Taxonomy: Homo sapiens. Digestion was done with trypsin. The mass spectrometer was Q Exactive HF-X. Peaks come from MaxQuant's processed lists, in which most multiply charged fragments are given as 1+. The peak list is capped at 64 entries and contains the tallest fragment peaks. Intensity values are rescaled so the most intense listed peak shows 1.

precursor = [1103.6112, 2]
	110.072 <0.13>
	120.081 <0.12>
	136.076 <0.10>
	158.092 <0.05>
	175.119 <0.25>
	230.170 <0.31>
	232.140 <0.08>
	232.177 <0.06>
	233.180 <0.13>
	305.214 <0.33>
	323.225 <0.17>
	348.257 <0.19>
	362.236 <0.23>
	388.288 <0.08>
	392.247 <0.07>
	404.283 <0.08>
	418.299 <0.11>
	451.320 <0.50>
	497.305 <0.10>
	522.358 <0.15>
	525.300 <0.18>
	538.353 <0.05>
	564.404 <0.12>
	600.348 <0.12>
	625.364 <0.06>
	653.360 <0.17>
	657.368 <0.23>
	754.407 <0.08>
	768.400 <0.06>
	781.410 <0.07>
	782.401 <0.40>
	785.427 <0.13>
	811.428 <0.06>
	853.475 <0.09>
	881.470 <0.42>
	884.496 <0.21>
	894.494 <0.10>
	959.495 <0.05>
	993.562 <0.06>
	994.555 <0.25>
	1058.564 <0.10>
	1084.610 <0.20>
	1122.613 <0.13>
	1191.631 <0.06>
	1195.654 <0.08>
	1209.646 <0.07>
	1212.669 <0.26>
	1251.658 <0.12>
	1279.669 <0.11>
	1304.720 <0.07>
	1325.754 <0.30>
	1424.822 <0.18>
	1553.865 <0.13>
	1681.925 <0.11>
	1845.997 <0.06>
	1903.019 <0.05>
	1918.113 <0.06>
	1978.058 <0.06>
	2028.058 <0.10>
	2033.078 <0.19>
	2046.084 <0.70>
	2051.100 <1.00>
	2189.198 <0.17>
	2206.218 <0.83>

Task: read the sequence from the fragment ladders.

With a charge of 2+, the precursor at m/z 1103.6112 amounts to 2205.208 Da as a neutral molecule.

y ions read from the C-terminal end; the starting point is water plus a proton (19.018):
y1 175.119: +156.101 = R
y2 232.140: +57.021 = G
y? 600.348: +368.208 = residues not identified by this step
y? 657.368: +57.020 = G
y? 785.427: +128.059 = Q
y? 884.496: +99.069 = V
y? 1084.610: +200.114 = a mass that would fit L/I + S, or T + V
y? 1212.669: +128.059 = Q
y? 1325.754: +113.085 = L/I
y? 1424.822: +99.068 = V
y? 1553.865: +129.043 = E
y? 1681.925: +128.060 = Q
The whole peptide (MH+) lies 524.29 above the last y ion, matching a mass that would fit G + Y, after taking off the terminal +304.21

b ladder, read from the N-terminal end, beginning with a proton (1.007):
b1 362.236: +361.229 = G with the terminal +304.21
b2 525.300: +163.064 = Y
b3 653.360: +128.060 = Q
b4 782.401: +129.041 = E
b5 881.470: +99.069 = V
b6 994.555: +113.085 = L/I
b7 1122.613: +128.058 = Q
b8 1209.646: +87.033 = S

Across the two ladders, b 1209.646 to the complement of y 884.496: 113.08 = L/I

These steps get as far as [TMTpro]-GYQEVLQSLVQG[gap 368.208]GR, leaving the gaps open. Read L as L or I.

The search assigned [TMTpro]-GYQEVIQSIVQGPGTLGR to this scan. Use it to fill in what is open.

The gap of 368.208 is PGTL, calculated 368.206.
The peptide's calculated mass is 2205.208 Da.

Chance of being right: 99%
Ion assignments:
m/z 175.119: y1
m/z 232.140: y2
m/z 600.348: y6
m/z 657.368: y7
m/z 785.427: y8
m/z 884.496: y9
m/z 1084.610: y11
m/z 1212.669: y12
m/z 1325.754: y13
m/z 1424.822: y14
m/z 1553.865: y15
m/z 1681.925: y16
m/z 362.236: b1
m/z 525.300: b2
m/z 653.360: b3
m/z 782.401: b4
m/z 881.470: b5
m/z 994.555: b6
m/z 1122.613: b7
m/z 1209.646: b8
m/z 158.092: y1-NH3
m/z 768.400: y8-NH3
m/z 1195.654: y12-NH3
m/z 1191.631: b8-H2O
m/z 1304.720: b9-H2O
m/z 497.305: a2
m/z 625.364: a3
m/z 754.407: a4
m/z 853.475: a5
m/z 2206.218: parent
m/z 136.076: Y immonium
m/z 305.214: whole tag